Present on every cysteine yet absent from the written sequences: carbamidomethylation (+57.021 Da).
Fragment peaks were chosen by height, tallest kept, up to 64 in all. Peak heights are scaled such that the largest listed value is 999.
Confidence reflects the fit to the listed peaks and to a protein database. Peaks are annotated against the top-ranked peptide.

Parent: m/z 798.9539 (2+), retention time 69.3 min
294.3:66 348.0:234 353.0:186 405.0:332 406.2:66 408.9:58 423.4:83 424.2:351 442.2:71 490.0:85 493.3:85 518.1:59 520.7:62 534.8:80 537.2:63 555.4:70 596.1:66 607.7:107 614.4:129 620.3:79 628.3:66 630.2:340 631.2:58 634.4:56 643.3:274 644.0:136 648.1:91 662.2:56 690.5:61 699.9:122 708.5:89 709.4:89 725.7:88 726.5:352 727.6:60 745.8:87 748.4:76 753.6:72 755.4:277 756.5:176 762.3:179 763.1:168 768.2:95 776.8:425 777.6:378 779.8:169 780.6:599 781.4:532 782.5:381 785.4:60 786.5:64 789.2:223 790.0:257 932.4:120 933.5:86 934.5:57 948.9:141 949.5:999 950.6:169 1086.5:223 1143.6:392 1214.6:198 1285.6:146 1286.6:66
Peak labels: 634.4: y5; 949.5: y8 +PSM; 1086.5: y9 +H; 1143.6: y10 +G; 1214.6: y11 +A; 607.7: y11^2+; 534.8: y9-18^2+; 493.3: b6-18; 630.2: b7-18; 620.3: a7; 643.3: y12^2+ or b13-18^2+; 1285.6: y12 or b13-18; 790.0: precursor-18^2+; 631.2: b7-18 isotope; 950.6: y8 isotope
Putative peptide: TPIAAGHPSMNLLLR[Label:13C(6)] (prob. 0.99)
Formula: C64[13C]6H119N21O19S
Theoretical neutral mass: 1595.8913 Da
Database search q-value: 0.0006
Organism: Mus musculus
Neutral mass: 1595.893 Da

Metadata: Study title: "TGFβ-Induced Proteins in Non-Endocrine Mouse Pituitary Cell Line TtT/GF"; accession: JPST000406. The sample analysed here came from Mus musculus. Recorded for this sample: strain: TtT/GF; material: cultured cells; silac mix: vehicle (light) and TGFβ (heavy); fraction: fraction 23. Protein digestion was performed with trypsin. Instrument for these spectra: LTQ Orbitrap. Fragment m/z values are accurate only to about 0.5.